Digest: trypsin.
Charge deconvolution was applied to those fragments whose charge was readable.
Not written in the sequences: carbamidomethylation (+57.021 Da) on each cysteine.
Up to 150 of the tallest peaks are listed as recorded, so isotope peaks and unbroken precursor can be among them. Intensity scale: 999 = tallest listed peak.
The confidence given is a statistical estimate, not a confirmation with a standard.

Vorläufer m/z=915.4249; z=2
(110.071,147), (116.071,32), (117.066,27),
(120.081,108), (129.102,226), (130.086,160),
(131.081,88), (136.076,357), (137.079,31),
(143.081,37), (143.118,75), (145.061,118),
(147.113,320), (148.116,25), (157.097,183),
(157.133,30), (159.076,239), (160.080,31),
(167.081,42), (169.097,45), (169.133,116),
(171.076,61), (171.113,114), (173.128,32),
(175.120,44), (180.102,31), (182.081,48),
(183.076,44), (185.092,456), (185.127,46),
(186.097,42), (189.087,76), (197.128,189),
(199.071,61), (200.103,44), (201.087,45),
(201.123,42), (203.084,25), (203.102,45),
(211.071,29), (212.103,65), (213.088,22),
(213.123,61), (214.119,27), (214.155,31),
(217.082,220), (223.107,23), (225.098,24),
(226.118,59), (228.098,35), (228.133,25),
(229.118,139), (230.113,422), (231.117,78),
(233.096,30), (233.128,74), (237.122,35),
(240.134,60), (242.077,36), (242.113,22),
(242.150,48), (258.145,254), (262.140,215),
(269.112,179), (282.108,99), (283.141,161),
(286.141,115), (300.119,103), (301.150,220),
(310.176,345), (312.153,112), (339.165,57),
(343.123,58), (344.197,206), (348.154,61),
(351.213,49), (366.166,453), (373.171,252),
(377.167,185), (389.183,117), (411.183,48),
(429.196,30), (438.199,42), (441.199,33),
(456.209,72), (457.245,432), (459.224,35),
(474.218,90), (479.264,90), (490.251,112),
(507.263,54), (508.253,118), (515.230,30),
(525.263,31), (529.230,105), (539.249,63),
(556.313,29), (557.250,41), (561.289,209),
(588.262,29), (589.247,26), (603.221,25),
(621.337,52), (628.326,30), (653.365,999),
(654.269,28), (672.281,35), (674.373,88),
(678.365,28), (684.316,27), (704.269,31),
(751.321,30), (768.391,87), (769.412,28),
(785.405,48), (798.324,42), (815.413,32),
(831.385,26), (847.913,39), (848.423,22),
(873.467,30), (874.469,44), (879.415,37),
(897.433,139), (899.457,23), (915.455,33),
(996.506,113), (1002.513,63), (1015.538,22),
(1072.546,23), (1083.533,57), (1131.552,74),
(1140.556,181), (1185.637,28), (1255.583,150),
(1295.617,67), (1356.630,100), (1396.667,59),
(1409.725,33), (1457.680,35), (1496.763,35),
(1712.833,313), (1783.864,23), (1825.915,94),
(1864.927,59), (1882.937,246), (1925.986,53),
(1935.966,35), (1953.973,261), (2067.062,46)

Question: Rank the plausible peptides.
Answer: SGLDTTDGSVEDPVFYK
How sure: 0.99

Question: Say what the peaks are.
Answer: 653.37 y5; 457.25 y3; 136.08 imm Y; 310.18 y2; 147.11 y1; 258.15 b3; 373.17 b4; 129.10 y1-H2O; 344.20 internal-PVF; 1140.56 y10; 130.09 y1-NH3; 1255.58 y11; 897.43 y7; 145.06 b2; 286.14 internal-GLD; 996.51 y8; 312.15 internal-DPV; 120.08 imm F; 1356.63 y12; 474.22 b5; 768.39 y6; 456.21 b5-H2O; 240.13 b3-H2O; 1083.53 y9; 507.26 internal-PVFY; 557.25 b6-H2O; 879.42 y7-H2O; 672.28 b7-H2O; 1457.68 y13; 459.22 internal-DPVF; 441.20 internal-VEDP; 137.08 imm Y+i; 556.31 y4; 117.07 a2; 148.12 y1+i